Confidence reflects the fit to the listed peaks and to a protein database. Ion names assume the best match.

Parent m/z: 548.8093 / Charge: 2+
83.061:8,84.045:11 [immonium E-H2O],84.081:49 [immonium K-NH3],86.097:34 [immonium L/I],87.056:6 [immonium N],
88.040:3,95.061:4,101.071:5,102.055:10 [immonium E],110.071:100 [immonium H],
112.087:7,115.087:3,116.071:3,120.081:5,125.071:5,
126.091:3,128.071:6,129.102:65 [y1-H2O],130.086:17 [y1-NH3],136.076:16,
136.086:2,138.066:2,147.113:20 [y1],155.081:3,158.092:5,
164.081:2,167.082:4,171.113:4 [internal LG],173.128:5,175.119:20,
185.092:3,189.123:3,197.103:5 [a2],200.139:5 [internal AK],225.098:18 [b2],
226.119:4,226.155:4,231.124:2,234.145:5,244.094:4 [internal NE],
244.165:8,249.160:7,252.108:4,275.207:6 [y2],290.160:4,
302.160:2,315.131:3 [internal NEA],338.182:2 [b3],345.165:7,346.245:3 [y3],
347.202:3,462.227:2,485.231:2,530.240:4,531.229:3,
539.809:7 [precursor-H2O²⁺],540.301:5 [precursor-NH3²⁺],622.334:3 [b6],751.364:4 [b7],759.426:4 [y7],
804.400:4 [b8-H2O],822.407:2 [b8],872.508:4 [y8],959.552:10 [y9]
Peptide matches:
* HSLGLNEAKK (0.99)
PTMs: none
Monoisotopic mass: 1095.6037 Da
Intensity explained: 70%
Bond coverage: 7 of 9
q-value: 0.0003
Observed mass: 1095.604 Da

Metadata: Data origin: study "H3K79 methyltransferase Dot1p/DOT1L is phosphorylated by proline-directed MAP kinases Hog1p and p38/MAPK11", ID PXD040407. Sample: Saccharomyces cerevisiae. Conditions of this sample: material: purified Dot1p protein (gel band). Protein cleavage by trypsin. The spectra were recorded on Q Exactive HF.